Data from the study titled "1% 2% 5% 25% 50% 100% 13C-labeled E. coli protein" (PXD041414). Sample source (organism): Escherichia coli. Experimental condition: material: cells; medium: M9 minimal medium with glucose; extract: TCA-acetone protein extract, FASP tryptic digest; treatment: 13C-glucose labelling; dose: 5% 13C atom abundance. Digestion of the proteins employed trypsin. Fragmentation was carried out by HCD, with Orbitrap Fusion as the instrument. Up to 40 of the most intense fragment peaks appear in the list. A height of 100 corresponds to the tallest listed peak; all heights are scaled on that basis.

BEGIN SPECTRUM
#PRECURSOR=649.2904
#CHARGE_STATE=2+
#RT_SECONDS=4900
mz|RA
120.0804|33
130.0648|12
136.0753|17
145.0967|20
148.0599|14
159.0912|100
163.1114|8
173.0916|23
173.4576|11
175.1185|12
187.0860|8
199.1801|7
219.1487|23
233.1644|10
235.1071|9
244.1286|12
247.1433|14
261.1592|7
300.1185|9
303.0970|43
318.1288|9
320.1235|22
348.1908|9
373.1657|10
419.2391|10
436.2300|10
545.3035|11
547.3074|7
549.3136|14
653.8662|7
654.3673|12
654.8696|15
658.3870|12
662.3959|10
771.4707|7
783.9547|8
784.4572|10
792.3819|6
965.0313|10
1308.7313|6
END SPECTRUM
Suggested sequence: TSELFDVWWD
Assignment confidence: 90%
PTMs: none | Chemical formula: C62H80N12O19 | Share of listed intensity explained: 30% | Backbone bonds with an ion: 3 of 9 | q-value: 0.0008 | From protein: Uncharacterized protein YggL (yggL, P38521) | Taxon: Escherichia coli | Neutral mass: 1296.566 Da | Order not fixed by the main ion series: T1-E3, L4-V7, W9-D10
Fragment matches:
320.1235 → y_2
318.1288 → b_3
792.3819 → b_7
300.1185 → b_3-H2O
120.0804 → imm F
159.0912 → imm W